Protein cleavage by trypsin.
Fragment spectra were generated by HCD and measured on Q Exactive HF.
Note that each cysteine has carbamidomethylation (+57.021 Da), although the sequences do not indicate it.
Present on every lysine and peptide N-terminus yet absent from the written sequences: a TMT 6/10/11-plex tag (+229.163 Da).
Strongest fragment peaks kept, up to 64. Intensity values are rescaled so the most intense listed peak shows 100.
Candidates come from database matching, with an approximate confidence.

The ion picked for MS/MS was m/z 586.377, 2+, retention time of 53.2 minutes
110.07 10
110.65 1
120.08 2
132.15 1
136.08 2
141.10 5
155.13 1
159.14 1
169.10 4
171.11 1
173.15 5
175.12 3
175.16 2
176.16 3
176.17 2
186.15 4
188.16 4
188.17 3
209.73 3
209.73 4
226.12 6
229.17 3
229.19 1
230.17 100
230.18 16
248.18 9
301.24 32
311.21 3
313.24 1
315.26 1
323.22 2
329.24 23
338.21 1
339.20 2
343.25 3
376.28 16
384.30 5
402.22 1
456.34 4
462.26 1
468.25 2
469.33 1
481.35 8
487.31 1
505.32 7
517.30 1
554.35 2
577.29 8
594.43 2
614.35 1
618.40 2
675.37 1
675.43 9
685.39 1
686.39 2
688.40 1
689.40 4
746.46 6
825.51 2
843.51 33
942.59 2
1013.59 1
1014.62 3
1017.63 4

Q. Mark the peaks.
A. 226.12 int. PAG, 230.17 cleaved tag, 301.24 a1, 329.24 b1, 339.20 int. PAGL, 376.28 y1, 468.25 int. PAGLE, 469.33 a3, 487.31 y2-H2O, 505.32 y2, 554.35 b4, 618.40 y3, 675.43 y4, 746.46 y5, 825.51 y6-H2O, 843.51 y6

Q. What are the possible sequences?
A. {"VPAGLEK": 0.99}

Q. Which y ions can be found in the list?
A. y1, y2, y3, y4, y5 and y6.

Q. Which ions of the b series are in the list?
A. b1 and b4.